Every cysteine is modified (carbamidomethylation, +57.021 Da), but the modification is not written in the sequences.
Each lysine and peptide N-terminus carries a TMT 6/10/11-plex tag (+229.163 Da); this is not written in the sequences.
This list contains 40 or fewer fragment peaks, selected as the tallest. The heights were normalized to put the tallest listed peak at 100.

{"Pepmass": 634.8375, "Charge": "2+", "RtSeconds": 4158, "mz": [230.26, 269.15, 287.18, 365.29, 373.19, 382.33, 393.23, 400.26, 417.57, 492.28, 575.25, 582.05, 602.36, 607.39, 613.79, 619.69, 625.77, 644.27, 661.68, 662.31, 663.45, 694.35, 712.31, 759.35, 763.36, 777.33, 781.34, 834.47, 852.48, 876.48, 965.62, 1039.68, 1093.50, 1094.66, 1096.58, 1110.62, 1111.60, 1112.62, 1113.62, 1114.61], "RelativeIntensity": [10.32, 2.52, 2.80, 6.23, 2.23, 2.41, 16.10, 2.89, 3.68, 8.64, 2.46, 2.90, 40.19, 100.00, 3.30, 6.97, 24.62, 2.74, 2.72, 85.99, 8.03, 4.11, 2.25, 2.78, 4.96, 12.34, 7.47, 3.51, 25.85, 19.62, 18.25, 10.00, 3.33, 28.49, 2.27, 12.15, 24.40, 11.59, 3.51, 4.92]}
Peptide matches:
  YVDSSALER | 0.99
Monoisotopic mass: 1267.6611 Da | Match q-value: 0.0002 | Taxon: Paratrimastix pyriformis | Neutral mass: 1267.660 Da | Order taken from the database: none
Fragment ions:
287.18  y2-NH3
365.29  a1
393.23  b1
400.26  y3-NH3
492.28  b2
575.25  y5
607.39  b3
625.77  p-H2O^2
644.27  y6-H2O
662.31  y6
663.45  y6 M+1
694.35  b4
759.35  y7-H2O
763.36  b5-H2O
777.33  y7
781.34  b5
834.47  b6-H2O
852.48  b6
876.48  y8
965.62  b7
1094.66  b8

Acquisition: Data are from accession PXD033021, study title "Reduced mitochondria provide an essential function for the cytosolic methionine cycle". organism=Paratrimastix pyriformis. Sample details: material: cells; tmt channels: differential centrifugation subcellular fractions (LOPIT). Cleavage enzyme: trypsin. Which instrument and fragmentation? Orbitrap Fusion and CID. Expect fragment mass errors of up to 0.5 m/z.